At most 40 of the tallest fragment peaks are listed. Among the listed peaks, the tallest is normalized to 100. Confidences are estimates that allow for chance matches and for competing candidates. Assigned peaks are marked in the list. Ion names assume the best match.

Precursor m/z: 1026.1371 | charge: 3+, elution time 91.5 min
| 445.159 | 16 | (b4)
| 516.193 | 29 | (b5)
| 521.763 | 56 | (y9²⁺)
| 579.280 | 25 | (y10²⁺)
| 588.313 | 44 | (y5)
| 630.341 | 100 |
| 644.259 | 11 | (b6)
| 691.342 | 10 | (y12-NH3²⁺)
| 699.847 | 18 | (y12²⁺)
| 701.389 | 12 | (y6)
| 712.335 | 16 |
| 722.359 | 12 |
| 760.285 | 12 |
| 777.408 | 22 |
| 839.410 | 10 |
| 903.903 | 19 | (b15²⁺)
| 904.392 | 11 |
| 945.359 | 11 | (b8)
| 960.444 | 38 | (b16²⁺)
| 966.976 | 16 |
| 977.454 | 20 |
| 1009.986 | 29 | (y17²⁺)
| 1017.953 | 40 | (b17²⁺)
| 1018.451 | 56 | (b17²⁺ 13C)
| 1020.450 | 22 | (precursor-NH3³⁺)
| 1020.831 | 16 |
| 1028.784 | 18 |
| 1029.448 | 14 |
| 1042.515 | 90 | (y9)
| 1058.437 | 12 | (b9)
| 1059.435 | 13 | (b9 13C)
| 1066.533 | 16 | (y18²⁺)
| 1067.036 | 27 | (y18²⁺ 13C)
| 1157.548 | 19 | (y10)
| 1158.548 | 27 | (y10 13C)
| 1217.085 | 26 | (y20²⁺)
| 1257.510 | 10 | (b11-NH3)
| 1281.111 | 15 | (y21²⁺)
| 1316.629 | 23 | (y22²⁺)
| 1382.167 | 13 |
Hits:
- DAEEAQDWISEKFEQLDPDELGQDLR, 90%
Modifications: none; Elemental formula: C132H198N34O51; Precursor error: -1.6 ppm; Explained intensity: 72%; Cleavages seen: 11 of 25; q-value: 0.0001; Neutral mass: 3075.389 Da; Order not shown by the fragments: D1-E4, D7-W8, S10-E14, P18-E20, G22-R26

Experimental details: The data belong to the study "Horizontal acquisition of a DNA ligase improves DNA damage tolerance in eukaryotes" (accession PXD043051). Sample origin: Adineta vaga. Sample details: material: whole animal soluble protein extract. For digestion, trypsin was used. Instrument of acquisition: timsTOF Pro.